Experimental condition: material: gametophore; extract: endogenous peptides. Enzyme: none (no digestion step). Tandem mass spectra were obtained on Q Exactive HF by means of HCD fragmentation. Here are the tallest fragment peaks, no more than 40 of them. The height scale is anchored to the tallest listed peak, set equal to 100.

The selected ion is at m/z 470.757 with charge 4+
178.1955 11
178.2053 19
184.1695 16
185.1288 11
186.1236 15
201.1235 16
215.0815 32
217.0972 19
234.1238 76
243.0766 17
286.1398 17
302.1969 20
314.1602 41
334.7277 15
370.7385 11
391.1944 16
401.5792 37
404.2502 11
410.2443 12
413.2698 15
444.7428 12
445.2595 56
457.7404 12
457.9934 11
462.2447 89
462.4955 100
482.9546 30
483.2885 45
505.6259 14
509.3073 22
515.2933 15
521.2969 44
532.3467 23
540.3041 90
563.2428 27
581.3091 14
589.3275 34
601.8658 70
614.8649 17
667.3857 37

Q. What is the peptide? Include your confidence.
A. {"NFGDLMGKGNSKVKGKIS": 0.99}

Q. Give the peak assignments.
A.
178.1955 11 unknown
178.2053 19 unknown
184.1695 16 unknown
185.1288 11 unknown
186.1236 15 internal-GK
201.1235 16 y2-H2O
215.0815 32 unknown
217.0972 19 unknown
234.1238 76 a2
243.0766 17 unknown
286.1398 17 internal-GDL
302.1969 20 unknown
314.1602 41 unknown
334.7277 15 unknown
370.7385 11 unknown
391.1944 16 unknown
401.5792 37 y12^3+
404.2502 11 y4
410.2443 12 unknown
413.2698 15 unknown
444.7428 12 unknown
445.2595 56 y13^3+
457.7404 12 unknown
457.9934 11 unknown
462.2447 89 unknown
462.4955 100 unknown
482.9546 30 y14^3+
483.2885 45 y14^3+ isotope
505.6259 14 unknown
509.3073 22 y10^2+
515.2933 15 unknown
521.2969 44 y15^3+
532.3467 23 y5
540.3041 90 y16^3+
563.2428 27 unknown
581.3091 14 unknown
589.3275 34 y17^3+
601.8658 70 y12^2+
614.8649 17 unknown
667.3857 37 y13^2+

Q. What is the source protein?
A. Uncharacterized protein (LOC112272658, A0A2K1IX92), residues 170 to 187.